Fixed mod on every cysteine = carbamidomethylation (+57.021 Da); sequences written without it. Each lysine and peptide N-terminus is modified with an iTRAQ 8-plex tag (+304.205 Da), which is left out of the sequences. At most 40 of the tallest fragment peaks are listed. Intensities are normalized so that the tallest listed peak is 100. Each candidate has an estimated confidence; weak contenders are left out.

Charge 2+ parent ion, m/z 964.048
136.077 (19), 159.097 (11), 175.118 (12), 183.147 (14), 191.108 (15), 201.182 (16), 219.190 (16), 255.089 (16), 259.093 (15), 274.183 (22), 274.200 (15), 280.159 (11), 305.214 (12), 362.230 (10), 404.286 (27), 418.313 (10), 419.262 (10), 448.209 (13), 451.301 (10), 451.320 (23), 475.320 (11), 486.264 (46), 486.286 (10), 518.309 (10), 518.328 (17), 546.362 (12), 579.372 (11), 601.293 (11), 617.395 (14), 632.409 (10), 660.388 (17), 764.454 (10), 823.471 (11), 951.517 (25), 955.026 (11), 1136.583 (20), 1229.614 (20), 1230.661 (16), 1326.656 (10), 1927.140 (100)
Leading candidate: GGVVFWADLVGAK
Est. probability: 99%
Modifications: only the fixed ones
Molecular formula: C77[13C]14H143N21[15N]2O22
Calculated mass: 1926.1188 Da
Cleavages seen: 8 of 12
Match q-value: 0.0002
Precursor neutral mass: 1926.081 Da
Order not fixed by the main ion series: W6-D8, L9-V10, G11-A12
Marked peaks:
y1+	451.320
y3+	579.372
b1+	362.230
b2+	419.262
b3+	518.328
b4+	617.395
b5+	764.454
b8+	1136.583
p-H2O++	955.026
p+	1927.140
whole tag	305.214

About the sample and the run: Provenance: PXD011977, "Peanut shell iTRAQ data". Sample species: Arachis hypogaea. Sample details: run type: fraction series; material: shell; extract: high-pH reversed-phase peptide fraction; itraq channels: mixed treatment conditions. Enzymatic digestion was performed using trypsin. Recorded on TripleTOF 5600.